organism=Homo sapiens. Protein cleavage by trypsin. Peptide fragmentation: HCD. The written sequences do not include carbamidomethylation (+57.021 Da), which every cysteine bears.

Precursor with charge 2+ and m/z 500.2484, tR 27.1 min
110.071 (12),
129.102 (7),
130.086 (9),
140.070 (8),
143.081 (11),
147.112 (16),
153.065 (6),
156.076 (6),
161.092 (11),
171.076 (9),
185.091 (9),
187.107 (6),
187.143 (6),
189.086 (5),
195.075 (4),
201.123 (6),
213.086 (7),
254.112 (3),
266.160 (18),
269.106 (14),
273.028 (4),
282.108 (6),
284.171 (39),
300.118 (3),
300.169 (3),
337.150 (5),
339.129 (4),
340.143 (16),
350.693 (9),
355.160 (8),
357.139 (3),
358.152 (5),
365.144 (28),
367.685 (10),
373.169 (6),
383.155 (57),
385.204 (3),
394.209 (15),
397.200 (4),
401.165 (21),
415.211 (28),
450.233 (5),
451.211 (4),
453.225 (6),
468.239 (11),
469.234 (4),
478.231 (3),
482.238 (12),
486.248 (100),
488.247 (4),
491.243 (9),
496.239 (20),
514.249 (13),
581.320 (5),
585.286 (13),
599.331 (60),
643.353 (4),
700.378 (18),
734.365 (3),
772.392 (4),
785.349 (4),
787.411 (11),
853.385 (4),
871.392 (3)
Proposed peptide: (pyro)-QTSTLAMHK
ID confidence: very high, 99%
Next best: none
Mods: cyclisation to pyroglutamate on the N-terminus; Chemical formula: C42H70N12O14S; Calculated mass: 998.4855 Da; Species: Homo sapiens; Observed mass: 998.482 Da
Fragment assignments:
147.112	y1+ +K
284.171	y2+ +H
415.211	y3+ +M
486.248	y4+ +A
599.331	y5+ +L
300.169	y5++
700.378	y6+ +T
350.693	y6++
787.411	y7+ +S
394.209	y7++
213.086	b2+ +(pyro)-QT
300.118	b3+ +S
401.165	b4+ +T
514.249	b5+ +L
585.286	b6+ +A
853.385	b8+ +MH
129.102	y1-H2O+
130.086	y1-NH3+
266.160	y2-H2O+
397.200	y3-H2O+
468.239	y4-H2O+
385.204	y7-H2O++
195.075	b2-H2O+
282.108	b3-H2O+
383.155	b4-H2O+
496.239	b5-H2O+
185.091	a2+
373.169	a4+
491.243	prec-H2O++
161.092	internal TS-CO
171.076	internal TS-H2O
189.086	internal TS
269.106	internal MH
340.143	internal AMH
453.225	internal LAMH
110.071	immonium H